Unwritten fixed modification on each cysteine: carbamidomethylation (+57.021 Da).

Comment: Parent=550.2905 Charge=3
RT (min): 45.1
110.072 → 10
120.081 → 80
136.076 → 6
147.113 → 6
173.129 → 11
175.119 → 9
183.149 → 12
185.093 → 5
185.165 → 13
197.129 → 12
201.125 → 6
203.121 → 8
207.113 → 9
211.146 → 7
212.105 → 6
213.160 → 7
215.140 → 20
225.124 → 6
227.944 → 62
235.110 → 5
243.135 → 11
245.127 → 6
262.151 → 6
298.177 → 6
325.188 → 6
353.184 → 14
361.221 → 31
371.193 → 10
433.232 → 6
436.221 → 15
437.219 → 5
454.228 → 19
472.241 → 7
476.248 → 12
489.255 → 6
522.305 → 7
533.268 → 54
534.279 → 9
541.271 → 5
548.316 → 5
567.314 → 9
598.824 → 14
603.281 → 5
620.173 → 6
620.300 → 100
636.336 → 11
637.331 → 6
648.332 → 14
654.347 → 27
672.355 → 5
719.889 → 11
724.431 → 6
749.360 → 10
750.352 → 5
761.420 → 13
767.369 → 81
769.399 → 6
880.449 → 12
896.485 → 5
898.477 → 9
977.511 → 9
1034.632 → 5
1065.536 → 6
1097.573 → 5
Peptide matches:
- ELQTISPLFSGDVSR, 99%
PTMs: none
Formula: C72H117N19O25
Backbone bonds with an ion: 12 of 14
Taxon: Heterocephalus glaber
Assigned peaks:
120.08  imm F
173.13  int IS-CO
175.12  y1
183.15  int PL-CO
185.09  int SP
201.13  int IS
207.11  int FS-CO
211.15  int PL
215.14  a2
225.12  b2-H2O
235.11  int FS
243.14  b2
245.13  y2-NH3
262.15  y2
298.18  int ISP
353.18  b3-H2O
361.22  y3
371.19  b3
454.23  b4-H2O
472.24  b4
476.25  y4
489.26  y9 2+
533.27  y5
567.31  b5-H2O
603.28  y6-NH3
620.30  y6
654.35  b6-H2O
672.36  b6
749.36  y7-H2O
750.35  y7-NH3
767.37  y7
769.40  b7
880.45  y8
977.51  y9
Likely also present: LVLEVAQHLGESTVR, 3+, precursor 550.98. Ions: b2 213.16, y6 648.33, y7 761.42, y8 898.48, y10 1097.57

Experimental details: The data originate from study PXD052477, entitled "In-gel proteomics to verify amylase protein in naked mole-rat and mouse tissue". Species in the dataset: Mus musculus and Heterocephalus glaber. Tissue homogenized in RIPA, SDS-PAGE, gel bands (22-65 kDa) excised, reduced, alkylated, trypsin digested, StageTip cleanup; nanoLC C18 on Orbitrap Exploris 480 with FAIMS (-40/-60 V), DDA top 12. Recorded for this sample: extract: in-gel tryptic digest. Proteins were cut into peptides with trypsin. Recorded with HCD fragmentation (instrument: Orbitrap Exploris 480).